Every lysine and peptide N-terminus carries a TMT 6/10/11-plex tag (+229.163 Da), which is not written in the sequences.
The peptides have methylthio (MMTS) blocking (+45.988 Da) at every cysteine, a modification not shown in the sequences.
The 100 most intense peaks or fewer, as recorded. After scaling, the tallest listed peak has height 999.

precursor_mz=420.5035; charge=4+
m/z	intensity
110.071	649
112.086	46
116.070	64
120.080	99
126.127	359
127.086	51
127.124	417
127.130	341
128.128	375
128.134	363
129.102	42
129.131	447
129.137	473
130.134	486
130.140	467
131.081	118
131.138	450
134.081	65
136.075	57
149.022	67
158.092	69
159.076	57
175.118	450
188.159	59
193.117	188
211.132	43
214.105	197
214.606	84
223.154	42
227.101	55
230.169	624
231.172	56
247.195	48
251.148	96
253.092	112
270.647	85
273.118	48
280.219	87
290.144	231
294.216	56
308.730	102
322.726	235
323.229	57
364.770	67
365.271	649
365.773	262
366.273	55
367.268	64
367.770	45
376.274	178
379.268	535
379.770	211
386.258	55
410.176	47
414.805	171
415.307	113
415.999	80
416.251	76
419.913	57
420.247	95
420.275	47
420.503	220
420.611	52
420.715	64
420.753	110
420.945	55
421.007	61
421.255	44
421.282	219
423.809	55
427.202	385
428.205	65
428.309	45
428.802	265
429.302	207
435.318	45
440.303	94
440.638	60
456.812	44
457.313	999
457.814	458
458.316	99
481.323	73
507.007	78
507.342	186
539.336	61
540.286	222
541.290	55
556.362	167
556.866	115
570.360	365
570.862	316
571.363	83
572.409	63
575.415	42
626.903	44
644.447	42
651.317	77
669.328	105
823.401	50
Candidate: KGLVGPELHDR
Match probability: 99%
Lower-ranked matches: none found
PTMs: only the fixed ones
Precursor error: -4.9 ppm
Matched intensity: 74%
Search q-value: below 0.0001
Observed mass: 1677.985 Da
Residues the ladder does not order: none
Peak assignments: 175.118 [y1+], 290.144 [y2+], 427.202 [y3+], 214.105 [y3++], 540.286 [y4+], 270.647 [y4++], 669.328 [y5+], 823.401 [y7+], 294.216 [b1++], 644.447 [b2+], 322.726 [b2++], 379.268 [b3++], 428.802 [b4++], 457.313 [b5++], 570.360 [b7++], 626.903 [b8++], 158.092 [y1-NH3+], 273.118 [y2-NH3+], 410.176 [y3-NH3+], 651.317 [y5-H2O+], 415.999 [p-H2O++++], 416.251 [p-NH3++++], 420.503 [p++++], 223.154 [LH-CO internal], 227.101 [PE internal], 251.148 [LH internal], 253.092 [HD internal], 110.071 [imm(H)], 112.086 [imm(R-NH3)], 230.169 [tag ion], 126.127 [tag reporter], 127.124 [tag reporter], 127.130 [tag reporter], 128.128 [tag reporter], 128.134 [tag reporter], 129.131 [tag reporter], 129.137 [tag reporter], 130.134 [tag reporter], 130.140 [tag reporter], 131.138 [tag reporter], 214.606 [y3++ M+1], 231.172 [tag ion M+1], 323.229 [b2++ M+1], 379.770 [b3++ M+1], 420.753 [p++++ M+1], 421.007 [p++++ M+2], 421.255 [p++++ M+3], 428.205 [y3+ M+1], 429.302 [b4++ M+1], 457.814 [b5++ M+1], 458.316 [b5++ M+2], 541.290 [y4+ M+1], 570.862 [b7++ M+1], 571.363 [b7++ M+2]

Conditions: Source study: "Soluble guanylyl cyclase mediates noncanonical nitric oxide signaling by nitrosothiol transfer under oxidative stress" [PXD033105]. Organisms in this study: Mus musculus and Rattus norvegicus. Proteins were digested with trypsin. Measurements were performed with Q Exactive HF as the instrument.